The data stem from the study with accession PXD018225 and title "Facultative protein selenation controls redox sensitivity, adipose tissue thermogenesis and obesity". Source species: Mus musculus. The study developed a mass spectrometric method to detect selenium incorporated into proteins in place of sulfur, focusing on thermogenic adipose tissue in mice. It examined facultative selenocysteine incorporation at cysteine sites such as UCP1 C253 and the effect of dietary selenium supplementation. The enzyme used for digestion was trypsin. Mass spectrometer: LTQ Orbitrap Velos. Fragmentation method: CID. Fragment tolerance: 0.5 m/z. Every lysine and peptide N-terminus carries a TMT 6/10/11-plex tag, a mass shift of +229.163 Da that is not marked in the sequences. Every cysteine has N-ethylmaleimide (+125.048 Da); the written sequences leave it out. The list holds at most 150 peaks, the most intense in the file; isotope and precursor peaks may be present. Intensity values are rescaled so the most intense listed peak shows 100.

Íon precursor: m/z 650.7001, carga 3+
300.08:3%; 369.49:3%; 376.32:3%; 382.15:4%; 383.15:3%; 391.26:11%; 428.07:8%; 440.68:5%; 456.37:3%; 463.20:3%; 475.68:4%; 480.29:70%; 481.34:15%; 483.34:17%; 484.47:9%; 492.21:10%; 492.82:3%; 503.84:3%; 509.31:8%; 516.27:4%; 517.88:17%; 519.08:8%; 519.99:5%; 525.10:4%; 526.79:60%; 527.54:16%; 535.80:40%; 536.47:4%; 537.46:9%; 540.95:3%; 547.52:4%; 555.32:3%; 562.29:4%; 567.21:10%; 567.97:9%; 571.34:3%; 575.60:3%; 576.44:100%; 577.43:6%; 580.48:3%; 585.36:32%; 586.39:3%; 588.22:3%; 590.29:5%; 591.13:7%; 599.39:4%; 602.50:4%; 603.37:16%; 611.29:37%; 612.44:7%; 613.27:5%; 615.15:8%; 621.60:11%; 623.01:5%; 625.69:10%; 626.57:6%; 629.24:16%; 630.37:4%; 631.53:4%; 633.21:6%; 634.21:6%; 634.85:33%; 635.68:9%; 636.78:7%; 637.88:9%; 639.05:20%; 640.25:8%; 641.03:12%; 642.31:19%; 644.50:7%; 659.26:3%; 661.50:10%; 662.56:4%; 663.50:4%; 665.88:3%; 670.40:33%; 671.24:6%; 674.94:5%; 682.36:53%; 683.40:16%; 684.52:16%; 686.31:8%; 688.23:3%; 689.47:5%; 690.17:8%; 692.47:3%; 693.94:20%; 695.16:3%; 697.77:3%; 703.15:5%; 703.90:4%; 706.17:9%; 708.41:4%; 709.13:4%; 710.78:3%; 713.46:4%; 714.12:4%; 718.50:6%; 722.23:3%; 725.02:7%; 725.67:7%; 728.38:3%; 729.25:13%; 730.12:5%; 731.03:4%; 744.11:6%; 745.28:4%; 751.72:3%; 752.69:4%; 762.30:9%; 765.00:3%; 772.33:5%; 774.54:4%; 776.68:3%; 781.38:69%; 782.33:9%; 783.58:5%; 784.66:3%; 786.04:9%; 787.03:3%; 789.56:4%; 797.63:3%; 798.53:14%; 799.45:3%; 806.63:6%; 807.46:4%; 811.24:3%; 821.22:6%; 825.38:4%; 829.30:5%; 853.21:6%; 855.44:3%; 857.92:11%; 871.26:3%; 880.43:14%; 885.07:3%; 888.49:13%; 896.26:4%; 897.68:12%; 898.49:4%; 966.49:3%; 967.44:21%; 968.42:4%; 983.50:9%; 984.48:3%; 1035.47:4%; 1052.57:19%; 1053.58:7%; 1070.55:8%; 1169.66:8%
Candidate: IIEVNGQSVVAMPHAR, probability 99%
Mods: only the fixed ones; Elemental formula: C82[13C]4H145N24[15N]O24S; Monoisotopic mass: 1949.0720 Da; Precursor mass error: +3.3 ppm; Matched intensity: 49%; Residues the ladder does not order: I1-I2, E3-V4, P13-A15
Explained peaks: y7++ = 391.26 | b2 = 456.37 | y4 = 480.29 | y4 iso1 = 481.34 | b8-H2O++ = 526.79 | b8++ = 535.80 | b9-H2O++ = 576.44 | b3 or b9++ = 585.36 | y5 = 611.29 | y5 iso1 = 612.44 | b10++ = 634.85 | b11-H2O++ = 661.50 | b11++ = 670.40 | y6 = 682.36 | b4 = 684.52 | y7 = 781.38 | y7 iso1 = 782.33 | b5 = 798.53 | b5 iso1 = 799.45 | b6 = 855.44 | y8 = 880.43 | b15++ = 888.49 | y9 = 967.44 | y9 iso1 = 968.42 | b7 = 983.50 | b7 iso1 = 984.48 | b8-H2O = 1052.57 | b8 = 1070.55 | b9 = 1169.66